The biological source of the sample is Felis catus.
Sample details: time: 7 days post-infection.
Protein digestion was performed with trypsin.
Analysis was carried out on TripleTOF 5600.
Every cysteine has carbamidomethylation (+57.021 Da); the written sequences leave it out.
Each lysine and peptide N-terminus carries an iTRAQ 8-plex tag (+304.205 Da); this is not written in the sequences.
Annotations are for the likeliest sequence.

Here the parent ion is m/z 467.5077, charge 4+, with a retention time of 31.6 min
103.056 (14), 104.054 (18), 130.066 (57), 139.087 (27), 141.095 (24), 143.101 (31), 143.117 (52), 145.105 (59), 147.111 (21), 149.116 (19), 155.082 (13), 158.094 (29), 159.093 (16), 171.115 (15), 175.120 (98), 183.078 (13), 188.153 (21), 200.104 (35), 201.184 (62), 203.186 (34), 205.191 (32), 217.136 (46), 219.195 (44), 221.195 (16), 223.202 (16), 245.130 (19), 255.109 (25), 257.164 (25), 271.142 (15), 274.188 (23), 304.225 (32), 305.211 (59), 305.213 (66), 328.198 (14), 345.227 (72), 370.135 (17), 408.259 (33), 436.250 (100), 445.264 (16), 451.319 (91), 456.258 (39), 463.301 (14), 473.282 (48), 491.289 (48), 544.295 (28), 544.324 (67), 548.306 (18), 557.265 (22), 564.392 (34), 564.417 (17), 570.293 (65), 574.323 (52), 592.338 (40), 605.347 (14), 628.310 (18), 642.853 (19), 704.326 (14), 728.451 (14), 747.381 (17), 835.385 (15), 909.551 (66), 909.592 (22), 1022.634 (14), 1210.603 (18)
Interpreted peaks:
  175.12 y1
  274.19 y2
  345.23 y3
  473.28 y4
  544.32 y5
  728.45 y7
  642.85 y12++
  436.25 b1
  570.29 b7++
  1210.60 b8
  158.09 y1-NH3
  257.16 y2-NH3
  328.20 y3-NH3
  456.26 y4-NH3
  491.29 y9-H2O++
  605.35 y11-H2O++
  408.26 a1
  271.14 internal AQA
  104.05 Imm-M
  305.21 cleaved tag
Interpretation: MFGIDRDAIAQAVR
Reliability: 99%
Alternatives: none
Modified residues: only the fixed ones
Molecular formula: C74[13C]7H135N24[15N]O23S
Measured neutral mass: 1866.002 Da
Residues whose order the peaks leave open: G3-D7